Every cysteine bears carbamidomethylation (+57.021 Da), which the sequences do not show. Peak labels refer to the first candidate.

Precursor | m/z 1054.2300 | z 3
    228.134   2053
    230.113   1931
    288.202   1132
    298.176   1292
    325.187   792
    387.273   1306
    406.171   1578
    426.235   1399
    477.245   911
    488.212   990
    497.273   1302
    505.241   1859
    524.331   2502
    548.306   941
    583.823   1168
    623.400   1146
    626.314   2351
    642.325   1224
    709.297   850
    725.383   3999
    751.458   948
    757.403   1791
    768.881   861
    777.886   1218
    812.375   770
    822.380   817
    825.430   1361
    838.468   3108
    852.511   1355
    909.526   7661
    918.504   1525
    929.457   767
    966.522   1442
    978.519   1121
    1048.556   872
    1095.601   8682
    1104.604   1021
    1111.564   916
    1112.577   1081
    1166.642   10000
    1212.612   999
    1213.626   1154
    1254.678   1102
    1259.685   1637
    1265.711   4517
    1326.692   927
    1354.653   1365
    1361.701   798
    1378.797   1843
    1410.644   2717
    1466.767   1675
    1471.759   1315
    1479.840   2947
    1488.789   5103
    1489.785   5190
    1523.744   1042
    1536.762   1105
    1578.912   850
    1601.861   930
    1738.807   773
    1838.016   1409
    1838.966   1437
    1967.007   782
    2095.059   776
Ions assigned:
228.134 → b2+
230.113 → internal TQ
288.202 → y2+
298.176 → internal PLS
325.187 → b3+
387.273 → y3+
426.235 → internal PLSQ
497.273 → internal PLSQA
524.331 → y4+
548.306 → y9++
583.823 → y10++
623.400 → y5+
626.314 → internal PLSQAE
751.458 → y6+
838.468 → y15-H2O++
852.511 → y7+
909.526 → y8+
1048.556 → b10-NH3+
1095.601 → y9+
1104.604 → y20++
1166.642 → y10+
1265.711 → y11+
1361.701 → y25++
1378.797 → y12+
1466.767 → b14+
1479.840 → y13+
1578.912 → y14+
1838.016 → y17+
1967.007 → y18+
Hits:
#1 NIPLSQAEVIQEGSDVTLVAWGTQVHVIR via the M+1 peak: 60%
#2 NIPLSQ[Deamidated]AEVIQEGSDVTLVAWGTQVHVIR: 25%
Protein: 2-oxoisovalerate dehydrogenase subunit beta, mitochondrial (BCKDHB, P21953)
Position in protein: 257-285

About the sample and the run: Origin (species): Homo sapiens. Frag. method: HCD.